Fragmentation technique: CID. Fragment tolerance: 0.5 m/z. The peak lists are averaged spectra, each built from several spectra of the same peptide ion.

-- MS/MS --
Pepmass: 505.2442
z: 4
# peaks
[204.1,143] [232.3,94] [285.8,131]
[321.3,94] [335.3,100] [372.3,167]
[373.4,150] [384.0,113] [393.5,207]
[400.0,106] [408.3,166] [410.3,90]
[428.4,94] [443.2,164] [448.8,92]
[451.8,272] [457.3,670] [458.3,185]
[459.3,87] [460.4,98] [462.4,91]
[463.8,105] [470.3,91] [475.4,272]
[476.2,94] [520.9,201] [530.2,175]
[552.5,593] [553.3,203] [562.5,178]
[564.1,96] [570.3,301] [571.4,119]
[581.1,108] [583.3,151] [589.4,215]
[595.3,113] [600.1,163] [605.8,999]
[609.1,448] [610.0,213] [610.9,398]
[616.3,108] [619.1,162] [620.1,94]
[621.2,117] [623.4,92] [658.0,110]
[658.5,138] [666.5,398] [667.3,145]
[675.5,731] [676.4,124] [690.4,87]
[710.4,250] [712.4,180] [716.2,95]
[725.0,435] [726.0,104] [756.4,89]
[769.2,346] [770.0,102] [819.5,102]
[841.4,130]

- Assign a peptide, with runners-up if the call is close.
  RYHIVEGANHMDLYDGK
ID confidence: 99%

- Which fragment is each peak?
  204.1 = y2, 285.8 = b4^2+, 335.3 = b5^2+, 400.0 = b6^2+, 428.4 = b7^2+, 457.3 = b3, 458.3 = b3 isotope, 463.8 = b8^2+, 520.9 = b9^2+, 570.3 = b4, 571.4 = b4 isotope, 589.4 = b10^2+, 595.3 = y5, 605.8 = b15^3+, 610.9 = y11^2+, 675.5 = y12^2+, 710.4 = y6, 712.4 = b12^2+, 725.0 = y13^2+, 769.2 = b13^2+, 841.4 = y7